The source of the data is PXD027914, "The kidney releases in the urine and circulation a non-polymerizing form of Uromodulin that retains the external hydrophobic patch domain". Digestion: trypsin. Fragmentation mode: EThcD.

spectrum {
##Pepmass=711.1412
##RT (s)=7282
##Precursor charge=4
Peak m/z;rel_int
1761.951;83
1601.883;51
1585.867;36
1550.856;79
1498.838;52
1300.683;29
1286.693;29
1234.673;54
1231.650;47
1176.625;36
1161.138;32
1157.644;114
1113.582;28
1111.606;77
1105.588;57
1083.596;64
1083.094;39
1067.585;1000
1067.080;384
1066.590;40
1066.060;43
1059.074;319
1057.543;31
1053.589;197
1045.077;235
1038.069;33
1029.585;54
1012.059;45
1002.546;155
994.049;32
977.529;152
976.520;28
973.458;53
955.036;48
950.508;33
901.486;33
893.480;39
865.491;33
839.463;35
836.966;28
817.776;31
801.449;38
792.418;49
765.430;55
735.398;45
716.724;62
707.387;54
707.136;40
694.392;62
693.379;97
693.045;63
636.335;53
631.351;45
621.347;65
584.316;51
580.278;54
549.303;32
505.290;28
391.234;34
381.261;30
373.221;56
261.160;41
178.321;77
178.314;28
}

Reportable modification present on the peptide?
None to report.

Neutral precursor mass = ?
Neutral mass = 4 × (m/z − 1.00728) = 2840.536 Da.

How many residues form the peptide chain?
A total of 25 residues.

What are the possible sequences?
1) LLHTIDEHHKDINLLVNAAGVFFPK - 0.99

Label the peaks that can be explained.
* 391.234 = y3 +FPK
* 694.392 = y6 +GVF
* 765.430 = y7 +A
* 950.508 = y9 +NA
* 621.347 = z5
* 1601.883 = z15
* 801.449 = z15++
* 865.491 = z16++ +K
* 1002.546 = z18++ +HH
* 1067.080 = z19++ +E
* 1231.650 = z22++ +TID
* 631.351 = b16+++
* 693.045 = b18+++ +NA
* 716.724 = b19+++ +A
* 817.776 = b22+++ +GVF
* 381.261 = c3 +LLH
* 839.463 = c7
* 976.520 = c8 +H
* 1113.582 = c9 +H
* 735.398 = c12++ +KDI
* 792.418 = c13++ +N
* 955.036 = c16++ +LLV
* 1012.059 = c17++ +N
* 1083.094 = c19++ +AA
* 1111.606 = c20++ +G
* 1161.138 = c21++ +V
* 1234.673 = c22++ +F
* 373.221 = y3-H2O
* 1066.060 = b19-NH3++
* 693.379 = b18+++ isotope
* 1083.596 = c19++ isotope

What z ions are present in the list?
z5, z15, z16, z18, z19 and z22.